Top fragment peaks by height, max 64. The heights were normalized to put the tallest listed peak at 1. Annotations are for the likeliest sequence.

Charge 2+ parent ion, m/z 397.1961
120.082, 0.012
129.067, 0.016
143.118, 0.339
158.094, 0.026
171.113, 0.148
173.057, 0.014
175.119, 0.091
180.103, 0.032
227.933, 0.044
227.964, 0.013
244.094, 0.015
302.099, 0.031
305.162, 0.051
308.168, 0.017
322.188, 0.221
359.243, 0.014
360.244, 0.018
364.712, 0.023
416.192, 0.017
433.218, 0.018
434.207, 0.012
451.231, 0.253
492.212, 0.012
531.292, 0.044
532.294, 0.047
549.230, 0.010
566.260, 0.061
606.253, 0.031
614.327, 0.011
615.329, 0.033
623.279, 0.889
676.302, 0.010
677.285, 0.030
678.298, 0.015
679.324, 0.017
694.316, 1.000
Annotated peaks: 694.32 y6, 623.28 y5, 143.12 a2, 451.23 y3, 322.19 y2, 171.11 b2, 175.12 y1, 566.26 y4, 305.16 y2-NH3, 302.10 internal-GDE, 606.25 y5-NH3, 677.29 y6-NH3, 158.09 y1-NH3, 433.22 y3-H2O, 129.07 internal-AG, 244.09 internal-AGD, 173.06 internal-GD, 434.21 y3-NH3, 120.08 imm(F), 549.23 y4-NH3, 676.30 y6-H2O
Likeliest peptide: VAGDEFR
Assignment confidence: confident
Elemental formula: C34H52N10O12; Monoisotopic mass: 792.3766 Da; Precursor mass error: +1.3 ppm; Backbone bonds with an ion: 6 of 6; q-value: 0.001; Measured neutral mass: 792.378 Da; Residues the ladder does not order: none

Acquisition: The study covers Mus musculus and Heterocephalus glaber. Conditions of this sample: extract: in-gel tryptic digest. The proteins had been digested by trypsin. Instrument = Orbitrap Exploris 480; fragmentation = HCD.